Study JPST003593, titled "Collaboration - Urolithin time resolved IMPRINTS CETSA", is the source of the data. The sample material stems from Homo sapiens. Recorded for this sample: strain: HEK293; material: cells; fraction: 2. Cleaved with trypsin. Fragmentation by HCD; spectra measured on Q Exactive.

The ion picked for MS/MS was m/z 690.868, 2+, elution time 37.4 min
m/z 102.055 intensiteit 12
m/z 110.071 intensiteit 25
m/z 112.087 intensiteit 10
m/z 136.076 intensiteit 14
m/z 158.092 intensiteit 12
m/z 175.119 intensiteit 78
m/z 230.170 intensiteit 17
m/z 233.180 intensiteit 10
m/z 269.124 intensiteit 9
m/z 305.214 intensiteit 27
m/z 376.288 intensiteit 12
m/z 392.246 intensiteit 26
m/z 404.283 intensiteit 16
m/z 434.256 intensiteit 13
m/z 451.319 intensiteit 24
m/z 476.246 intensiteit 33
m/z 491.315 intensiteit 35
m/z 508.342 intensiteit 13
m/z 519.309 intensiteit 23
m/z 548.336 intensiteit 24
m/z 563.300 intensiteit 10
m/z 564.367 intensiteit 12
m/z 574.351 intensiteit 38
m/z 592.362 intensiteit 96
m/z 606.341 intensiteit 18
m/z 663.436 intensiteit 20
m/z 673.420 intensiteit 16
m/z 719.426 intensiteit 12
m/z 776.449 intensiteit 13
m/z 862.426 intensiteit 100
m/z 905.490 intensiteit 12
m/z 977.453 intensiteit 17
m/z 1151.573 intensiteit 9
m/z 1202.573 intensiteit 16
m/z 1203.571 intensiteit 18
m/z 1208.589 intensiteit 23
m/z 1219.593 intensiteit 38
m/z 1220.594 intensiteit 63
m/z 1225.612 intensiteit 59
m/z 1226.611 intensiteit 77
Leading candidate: [TMTpro]-VN[Deamidated]SLGETAER
Certainty: 99%
Elemental formula: C51[13C]7H98N14[15N]2O22 | Calculated mass: 1379.7217 Da | Backbone bonds with an ion: 7 of 9 | From protein: Spectrin alpha chain, non-erythrocytic 1 (SPTAN1, Q13813) | Location: 1289-1298 | Residues whose order the peaks leave open: T7-E9
Annotated peaks: 102.055 = imm E, 112.087 = imm R-NH3, 158.092 = y1-NH3, 175.119 = y1, 305.214 = intact tag, 376.288 = a1, 404.283 = b1, 476.246 = y4, 491.315 = a2, 519.309 = b2, 606.341 = b3, 719.426 = b4, 776.449 = b5, 862.426 = y8, 905.490 = b6, 977.453 = y9